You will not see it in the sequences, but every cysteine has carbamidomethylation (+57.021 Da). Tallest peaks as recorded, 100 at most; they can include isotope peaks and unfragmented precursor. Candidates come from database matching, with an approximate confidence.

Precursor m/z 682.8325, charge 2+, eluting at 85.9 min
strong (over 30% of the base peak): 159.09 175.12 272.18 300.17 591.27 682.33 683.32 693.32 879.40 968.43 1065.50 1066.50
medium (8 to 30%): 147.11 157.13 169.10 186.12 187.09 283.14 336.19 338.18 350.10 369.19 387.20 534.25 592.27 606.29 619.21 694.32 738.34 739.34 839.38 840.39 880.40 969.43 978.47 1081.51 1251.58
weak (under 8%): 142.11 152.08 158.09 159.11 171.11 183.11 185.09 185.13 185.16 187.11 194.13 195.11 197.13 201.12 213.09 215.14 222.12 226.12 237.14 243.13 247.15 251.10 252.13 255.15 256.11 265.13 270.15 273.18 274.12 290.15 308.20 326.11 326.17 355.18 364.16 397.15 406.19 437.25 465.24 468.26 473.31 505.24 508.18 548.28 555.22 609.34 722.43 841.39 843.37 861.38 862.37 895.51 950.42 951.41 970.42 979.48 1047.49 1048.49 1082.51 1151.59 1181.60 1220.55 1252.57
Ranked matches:
1) IWSVWSTSQDR	firm, 99%
PTMs: none; Precursor error: -1.2 ppm; Share of listed intensity explained: 51%; Backbone bonds with an ion: 9 of 10; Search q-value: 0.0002; Observed mass: 1363.650 Da; Order not fixed by the main ion series: S8-Q9
Labelled peaks: y1-NH3 at 158.09 | imm(W) at 159.09 | int. SV-CO at 159.11 | int. SV-H2O at 169.10 | y1 at 175.12 | int. SV at 187.11 | int. WS-H2O at 256.11 | a2 at 272.18 | a2 iso1 at 273.18 | int. WS at 274.12 | y2 at 290.15 | b2 at 300.17 | b3-H2O at 369.19 | b3 at 387.20 | b4-H2O at 468.26 | y4 at 505.24 | y5 at 606.29 | y6 at 693.32 | y6 iso1 at 694.32 | y7-H2O at 861.38 | y7-NH3 at 862.37 | y7 at 879.40 | y7 iso1 at 880.40 | y8 at 978.47 | y8 iso1 at 979.48 | y9-H2O at 1047.49 | y9-H2O iso1 at 1048.49 | y9 at 1065.50 | y9 iso1 at 1066.50 | y10 at 1251.58
Further peaks fit a co-eluting peptide: FYQYIHDQVGHGAFEPGKHLIETFGGAACR [z=5] - y3 at 406.19 | y5 at 534.25 | y6 at 591.27 | y7 at 738.34 | y8 at 839.38 | y9 at 968.43 | y10 at 1081.51

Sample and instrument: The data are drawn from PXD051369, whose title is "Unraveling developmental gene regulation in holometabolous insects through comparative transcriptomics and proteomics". The sample originates from Bombyx mori. Conditions of this sample: material: whole animal; time: egg, freshly laid (white); stage: egg. Proteins were subjected to digestion with trypsin. For these measurements the instrument was Orbitrap Exploris 480 and fragmentation was done by HCD.